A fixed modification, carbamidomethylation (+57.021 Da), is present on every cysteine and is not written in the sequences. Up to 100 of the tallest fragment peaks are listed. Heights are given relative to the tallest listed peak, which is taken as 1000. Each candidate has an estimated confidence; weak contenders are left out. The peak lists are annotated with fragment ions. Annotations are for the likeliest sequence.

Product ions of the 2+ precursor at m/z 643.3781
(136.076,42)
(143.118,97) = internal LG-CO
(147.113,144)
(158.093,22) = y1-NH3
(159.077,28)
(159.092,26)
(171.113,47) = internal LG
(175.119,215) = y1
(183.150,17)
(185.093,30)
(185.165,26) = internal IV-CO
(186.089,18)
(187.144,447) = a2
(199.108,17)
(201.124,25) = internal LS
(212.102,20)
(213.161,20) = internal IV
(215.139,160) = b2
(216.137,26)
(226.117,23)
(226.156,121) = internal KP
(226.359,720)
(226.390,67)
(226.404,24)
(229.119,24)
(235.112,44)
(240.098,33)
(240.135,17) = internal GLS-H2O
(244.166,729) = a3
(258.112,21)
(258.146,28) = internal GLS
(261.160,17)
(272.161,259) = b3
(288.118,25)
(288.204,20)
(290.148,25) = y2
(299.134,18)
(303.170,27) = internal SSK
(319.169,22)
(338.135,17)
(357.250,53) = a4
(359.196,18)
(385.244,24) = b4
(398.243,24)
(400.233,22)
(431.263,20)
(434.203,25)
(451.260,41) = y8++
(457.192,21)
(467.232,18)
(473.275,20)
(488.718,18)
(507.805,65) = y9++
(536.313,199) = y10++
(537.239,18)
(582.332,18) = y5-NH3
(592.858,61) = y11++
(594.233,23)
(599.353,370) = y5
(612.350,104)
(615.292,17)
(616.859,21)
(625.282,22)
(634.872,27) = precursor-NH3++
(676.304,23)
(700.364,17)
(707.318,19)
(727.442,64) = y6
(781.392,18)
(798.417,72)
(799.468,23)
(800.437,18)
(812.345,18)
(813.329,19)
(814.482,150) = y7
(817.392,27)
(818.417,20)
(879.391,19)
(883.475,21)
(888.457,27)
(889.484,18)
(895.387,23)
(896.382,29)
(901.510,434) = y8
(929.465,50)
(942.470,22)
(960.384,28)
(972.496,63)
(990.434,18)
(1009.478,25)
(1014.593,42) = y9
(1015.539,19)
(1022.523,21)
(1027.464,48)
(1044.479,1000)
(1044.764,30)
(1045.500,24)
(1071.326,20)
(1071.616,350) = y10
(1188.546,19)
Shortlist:
1. TLGLSSKPIVDR - very high, 99%
Molecular formula: C56H100N16O18
Calculated monoisotopic mass: 1284.7402 Da
Error: +1.2 ppm
Share of listed intensity explained: 53%
Cleavages seen: 9 of 11
Order not shown by the fragments: P8-V10
Likely co-fragmented peptide: RGGILDGEMDPK, 2+, precursor 644.32. Ions: y1 147.11, y3 359.20, b6 612.35, b8 798.42, b10 1044.48

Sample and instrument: Sample species: Homo sapiens. Recorded for this sample: strain: MCF7; material: cells; extract: pan-14-3-3 immunoprecipitation. Proteins were subjected to digestion with trypsin. Tandem mass spectra were obtained on Orbitrap Exploris 480 by means of HCD fragmentation.